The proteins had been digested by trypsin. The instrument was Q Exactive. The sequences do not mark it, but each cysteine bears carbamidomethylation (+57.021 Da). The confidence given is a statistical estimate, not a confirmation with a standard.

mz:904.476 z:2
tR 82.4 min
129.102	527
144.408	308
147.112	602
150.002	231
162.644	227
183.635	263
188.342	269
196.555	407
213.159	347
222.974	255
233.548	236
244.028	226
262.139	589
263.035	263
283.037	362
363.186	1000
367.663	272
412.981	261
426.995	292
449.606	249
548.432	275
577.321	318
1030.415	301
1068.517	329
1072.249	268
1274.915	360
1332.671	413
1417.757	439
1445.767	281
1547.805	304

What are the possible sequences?
VLEEIRAQYETITDK, probability 0.99

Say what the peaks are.
129.102  y(1)-H2O
147.112  y(1)
213.159  b(2)
262.139  y(2)
363.186  y(3)
577.321  y(5)
1068.517  y(9)
1332.671  b(11)
1417.757  a(12)
1445.767  b(12)

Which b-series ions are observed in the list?
b2, b11 and b12.